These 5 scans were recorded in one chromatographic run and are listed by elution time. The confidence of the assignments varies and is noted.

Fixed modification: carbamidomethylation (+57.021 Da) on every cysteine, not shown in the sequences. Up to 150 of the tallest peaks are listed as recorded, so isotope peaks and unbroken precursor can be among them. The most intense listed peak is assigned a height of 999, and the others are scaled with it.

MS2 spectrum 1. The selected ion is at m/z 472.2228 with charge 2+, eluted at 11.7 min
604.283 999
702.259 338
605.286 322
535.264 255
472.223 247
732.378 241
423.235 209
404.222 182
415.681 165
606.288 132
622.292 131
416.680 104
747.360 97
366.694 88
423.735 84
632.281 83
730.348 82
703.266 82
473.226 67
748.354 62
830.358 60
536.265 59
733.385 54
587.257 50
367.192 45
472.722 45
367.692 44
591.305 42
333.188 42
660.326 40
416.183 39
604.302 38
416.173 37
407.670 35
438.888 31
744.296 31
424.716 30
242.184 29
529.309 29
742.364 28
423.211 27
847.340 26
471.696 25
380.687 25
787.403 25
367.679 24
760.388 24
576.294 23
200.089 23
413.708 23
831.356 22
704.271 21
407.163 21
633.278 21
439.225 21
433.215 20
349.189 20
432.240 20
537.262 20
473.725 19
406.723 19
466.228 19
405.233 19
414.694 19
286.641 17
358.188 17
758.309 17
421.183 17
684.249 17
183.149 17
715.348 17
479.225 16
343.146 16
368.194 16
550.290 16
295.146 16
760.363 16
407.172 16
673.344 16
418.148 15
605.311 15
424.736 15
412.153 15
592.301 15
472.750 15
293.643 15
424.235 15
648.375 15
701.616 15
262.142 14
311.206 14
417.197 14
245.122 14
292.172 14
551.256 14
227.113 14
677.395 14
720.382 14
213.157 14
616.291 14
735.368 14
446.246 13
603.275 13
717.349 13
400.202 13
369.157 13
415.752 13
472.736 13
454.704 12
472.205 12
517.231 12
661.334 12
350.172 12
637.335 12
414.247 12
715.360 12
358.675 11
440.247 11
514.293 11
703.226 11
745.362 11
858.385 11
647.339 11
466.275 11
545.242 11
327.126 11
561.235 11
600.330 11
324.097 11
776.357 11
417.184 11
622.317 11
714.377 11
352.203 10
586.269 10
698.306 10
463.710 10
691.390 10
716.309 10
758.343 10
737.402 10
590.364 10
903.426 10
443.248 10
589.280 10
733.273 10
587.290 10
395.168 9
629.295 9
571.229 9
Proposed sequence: IKS(+79.97)MAASR
Probability: 85%
Also possible: none of these 15%
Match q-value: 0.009
Fragment matches: 242.184 (b2); 245.122 (y2-17); 311.206 (b3-98); 333.188 (y3); 366.694 (y7-98^2); 367.192 (y7-98^2 13C); 404.222 (y4); 407.172 (y7-17^2); 415.681 (y7^2); 416.183 (y7^2 13C); 423.235 (precursor-98^2); 423.735 (precursor-98^2 13C); 424.235 (precursor-98^2 13C2); 424.736 (precursor-98^2 13C3); 463.710 (precursor-17^2); 472.223 (precursor^2); 472.722 (precursor^2 13C); 535.264 (y5); 536.265 (y5 13C); 604.283 (y6-98); 605.286 (y6-98 13C); 606.288 (y6-98 13C2); 684.249 (y6-18); 702.259 (y6); 703.266 (y6 13C); 704.271 (y6 13C2); 732.378 (y7-98); 733.385 (y7-98 13C); 830.358 (y7); 831.356 (y7 13C)

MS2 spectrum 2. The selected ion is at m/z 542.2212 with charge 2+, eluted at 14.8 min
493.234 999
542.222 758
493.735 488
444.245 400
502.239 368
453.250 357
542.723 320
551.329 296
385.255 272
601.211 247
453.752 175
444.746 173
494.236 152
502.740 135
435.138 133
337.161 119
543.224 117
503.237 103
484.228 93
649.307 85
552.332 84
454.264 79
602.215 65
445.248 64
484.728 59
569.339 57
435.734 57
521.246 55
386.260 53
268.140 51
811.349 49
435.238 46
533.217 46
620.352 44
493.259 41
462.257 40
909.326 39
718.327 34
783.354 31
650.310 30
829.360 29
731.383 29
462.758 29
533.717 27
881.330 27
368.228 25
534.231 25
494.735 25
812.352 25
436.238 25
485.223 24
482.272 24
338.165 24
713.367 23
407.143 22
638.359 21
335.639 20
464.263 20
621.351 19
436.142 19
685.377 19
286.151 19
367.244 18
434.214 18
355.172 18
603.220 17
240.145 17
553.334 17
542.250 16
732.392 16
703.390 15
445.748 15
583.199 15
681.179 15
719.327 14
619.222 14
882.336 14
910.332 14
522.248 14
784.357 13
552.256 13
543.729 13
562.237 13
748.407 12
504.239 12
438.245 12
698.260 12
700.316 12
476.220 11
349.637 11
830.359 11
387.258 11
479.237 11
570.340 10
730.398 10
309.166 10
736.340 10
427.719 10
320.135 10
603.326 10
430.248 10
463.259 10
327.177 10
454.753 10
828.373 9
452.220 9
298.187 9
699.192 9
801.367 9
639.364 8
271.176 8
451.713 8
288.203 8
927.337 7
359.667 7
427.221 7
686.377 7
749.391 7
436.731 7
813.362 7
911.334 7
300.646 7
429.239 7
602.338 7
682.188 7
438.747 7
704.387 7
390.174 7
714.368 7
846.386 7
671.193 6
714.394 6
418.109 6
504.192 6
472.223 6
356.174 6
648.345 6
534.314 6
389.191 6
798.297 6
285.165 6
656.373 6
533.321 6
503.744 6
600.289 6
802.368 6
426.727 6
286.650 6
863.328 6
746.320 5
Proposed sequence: not identified

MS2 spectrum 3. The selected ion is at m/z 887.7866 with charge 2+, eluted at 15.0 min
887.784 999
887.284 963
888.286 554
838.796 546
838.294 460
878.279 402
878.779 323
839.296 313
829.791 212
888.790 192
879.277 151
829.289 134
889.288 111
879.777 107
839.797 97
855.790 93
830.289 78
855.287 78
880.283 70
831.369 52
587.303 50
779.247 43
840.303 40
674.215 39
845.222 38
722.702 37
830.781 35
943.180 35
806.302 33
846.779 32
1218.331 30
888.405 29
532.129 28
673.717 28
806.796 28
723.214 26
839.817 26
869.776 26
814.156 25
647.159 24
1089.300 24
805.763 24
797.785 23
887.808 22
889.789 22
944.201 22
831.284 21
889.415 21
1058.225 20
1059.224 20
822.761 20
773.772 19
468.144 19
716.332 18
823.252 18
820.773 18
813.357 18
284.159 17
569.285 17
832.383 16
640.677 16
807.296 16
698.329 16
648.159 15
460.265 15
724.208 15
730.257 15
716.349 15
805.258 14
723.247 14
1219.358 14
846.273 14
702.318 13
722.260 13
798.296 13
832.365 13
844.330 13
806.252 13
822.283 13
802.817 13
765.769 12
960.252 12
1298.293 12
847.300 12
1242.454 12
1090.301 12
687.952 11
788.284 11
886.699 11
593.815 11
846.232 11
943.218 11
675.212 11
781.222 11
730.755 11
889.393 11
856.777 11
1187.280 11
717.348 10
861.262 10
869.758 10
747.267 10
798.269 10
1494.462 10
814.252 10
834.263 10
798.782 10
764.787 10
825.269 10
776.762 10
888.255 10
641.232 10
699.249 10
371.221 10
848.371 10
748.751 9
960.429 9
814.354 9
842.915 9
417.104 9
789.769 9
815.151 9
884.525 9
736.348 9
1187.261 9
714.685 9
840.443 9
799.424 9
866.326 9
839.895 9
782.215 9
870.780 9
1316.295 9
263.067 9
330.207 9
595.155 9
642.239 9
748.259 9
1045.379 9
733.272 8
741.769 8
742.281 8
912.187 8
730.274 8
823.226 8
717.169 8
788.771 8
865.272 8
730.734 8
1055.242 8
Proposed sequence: unknown

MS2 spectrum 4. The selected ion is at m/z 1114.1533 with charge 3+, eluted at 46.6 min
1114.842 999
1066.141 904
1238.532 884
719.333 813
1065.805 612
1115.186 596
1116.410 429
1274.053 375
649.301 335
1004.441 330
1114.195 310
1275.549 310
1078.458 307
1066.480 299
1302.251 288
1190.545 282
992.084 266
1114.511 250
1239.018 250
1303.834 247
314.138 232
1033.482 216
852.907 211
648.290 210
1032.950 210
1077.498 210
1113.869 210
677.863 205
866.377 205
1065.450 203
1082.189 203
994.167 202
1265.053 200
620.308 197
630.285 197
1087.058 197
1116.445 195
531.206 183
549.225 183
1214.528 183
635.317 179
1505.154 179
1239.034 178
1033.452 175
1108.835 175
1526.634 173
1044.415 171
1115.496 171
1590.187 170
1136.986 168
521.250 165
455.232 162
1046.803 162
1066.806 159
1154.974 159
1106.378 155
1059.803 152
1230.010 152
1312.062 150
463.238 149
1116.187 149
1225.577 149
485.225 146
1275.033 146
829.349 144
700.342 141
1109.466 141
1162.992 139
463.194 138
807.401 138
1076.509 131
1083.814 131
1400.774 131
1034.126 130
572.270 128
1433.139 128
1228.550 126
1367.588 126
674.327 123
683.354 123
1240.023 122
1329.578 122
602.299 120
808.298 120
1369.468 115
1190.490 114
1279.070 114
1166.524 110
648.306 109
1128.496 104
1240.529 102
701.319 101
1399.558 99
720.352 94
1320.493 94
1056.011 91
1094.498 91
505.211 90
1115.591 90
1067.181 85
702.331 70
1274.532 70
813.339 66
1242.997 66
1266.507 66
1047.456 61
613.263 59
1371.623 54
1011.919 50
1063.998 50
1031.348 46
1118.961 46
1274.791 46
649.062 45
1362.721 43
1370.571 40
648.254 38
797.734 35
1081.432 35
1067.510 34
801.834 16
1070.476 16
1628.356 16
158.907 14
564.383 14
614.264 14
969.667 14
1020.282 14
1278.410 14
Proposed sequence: no confident match

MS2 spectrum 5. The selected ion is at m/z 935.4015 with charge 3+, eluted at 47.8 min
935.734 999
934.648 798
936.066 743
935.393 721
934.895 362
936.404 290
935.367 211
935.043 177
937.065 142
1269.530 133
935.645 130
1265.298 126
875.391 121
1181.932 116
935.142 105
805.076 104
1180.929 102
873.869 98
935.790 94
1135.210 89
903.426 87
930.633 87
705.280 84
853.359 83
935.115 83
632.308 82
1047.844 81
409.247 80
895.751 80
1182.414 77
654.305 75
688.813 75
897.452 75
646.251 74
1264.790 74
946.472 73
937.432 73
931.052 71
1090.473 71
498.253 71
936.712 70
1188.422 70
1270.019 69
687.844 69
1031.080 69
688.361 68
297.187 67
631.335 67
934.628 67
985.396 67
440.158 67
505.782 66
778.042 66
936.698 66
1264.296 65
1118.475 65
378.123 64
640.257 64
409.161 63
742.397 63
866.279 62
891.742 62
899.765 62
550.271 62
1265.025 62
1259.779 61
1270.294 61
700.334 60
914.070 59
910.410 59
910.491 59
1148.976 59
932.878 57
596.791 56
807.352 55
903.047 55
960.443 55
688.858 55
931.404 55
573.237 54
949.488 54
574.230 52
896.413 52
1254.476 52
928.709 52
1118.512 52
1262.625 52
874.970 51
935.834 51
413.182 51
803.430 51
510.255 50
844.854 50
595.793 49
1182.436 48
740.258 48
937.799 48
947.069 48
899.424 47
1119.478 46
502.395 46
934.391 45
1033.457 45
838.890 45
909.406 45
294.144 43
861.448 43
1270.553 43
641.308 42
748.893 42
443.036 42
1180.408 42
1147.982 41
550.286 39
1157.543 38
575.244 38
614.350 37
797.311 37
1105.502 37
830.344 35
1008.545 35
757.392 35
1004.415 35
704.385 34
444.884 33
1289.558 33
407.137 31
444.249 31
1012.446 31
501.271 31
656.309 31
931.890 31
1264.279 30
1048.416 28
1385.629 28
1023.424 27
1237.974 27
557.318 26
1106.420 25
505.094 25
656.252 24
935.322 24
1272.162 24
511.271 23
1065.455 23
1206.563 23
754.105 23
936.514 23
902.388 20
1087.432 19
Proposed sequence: none found

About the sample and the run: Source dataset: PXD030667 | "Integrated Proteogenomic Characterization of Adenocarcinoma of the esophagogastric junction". Derived from Homo sapiens. Proteogenomic study of adenocarcinoma of the esophagogastric junction (AEG), profiling the proteome and phosphoproteome of tumor tissues and paired normal adjacent tissues from 103 untreated patients. Tumor versus normal differences and proteomic subtypes of tumors were examined. Digestion of the proteins employed trypsin. Instrument for these spectra: autoflex.